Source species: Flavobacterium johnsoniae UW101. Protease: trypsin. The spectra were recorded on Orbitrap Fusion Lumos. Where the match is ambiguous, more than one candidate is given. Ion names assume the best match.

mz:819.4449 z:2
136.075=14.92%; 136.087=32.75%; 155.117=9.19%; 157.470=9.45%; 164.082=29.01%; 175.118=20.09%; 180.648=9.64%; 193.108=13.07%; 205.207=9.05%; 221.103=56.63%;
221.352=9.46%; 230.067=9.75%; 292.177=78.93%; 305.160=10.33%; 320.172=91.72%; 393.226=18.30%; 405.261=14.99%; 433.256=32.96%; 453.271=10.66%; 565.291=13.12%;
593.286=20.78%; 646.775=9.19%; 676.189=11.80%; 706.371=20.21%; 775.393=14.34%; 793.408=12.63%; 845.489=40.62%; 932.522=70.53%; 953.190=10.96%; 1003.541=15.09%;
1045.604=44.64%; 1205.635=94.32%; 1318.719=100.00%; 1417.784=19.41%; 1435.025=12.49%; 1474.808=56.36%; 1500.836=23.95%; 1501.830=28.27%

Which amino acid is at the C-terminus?
R, that is, arginine.

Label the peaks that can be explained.
y1 +R 175.118
y3 +AF 393.226
y7 845.489
y8 +S 932.522
y9 +I 1045.604
y10 +C[Carbamidomethyl] 1205.635
y11 +L 1318.719
y12 +V 1417.784
y13 +G 1474.808
b1 +[Delta:H(2)C(2)]-H 164.082
b2 +G 221.103
b3 +V 320.172
b4 +L 433.256
b5 +C[Carbamidomethyl] 593.286
b6 +I 706.371
b7 +S 793.408
b9 +PL 1003.541
y2-NH3 305.160
b7-H2O 775.393
a1 136.087
a2 193.108
a3 292.177
a4 405.261
a5 565.291
internal PLLE 453.271

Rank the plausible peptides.
[Delta:H(2)C(2)]-HGVLC[Carbamidomethyl]ISPLLEAFR, fairly high, 85%

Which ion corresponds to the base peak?
m/z 1318.719 is y11: the last 11 residues (LCISPLLEAFR), charge 1+.

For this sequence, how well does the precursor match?
Calculated m/z: 819.4452; error: -0.4 ppm.

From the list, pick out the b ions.
b1, b2, b3, b4, b5, b6, b7 and b9.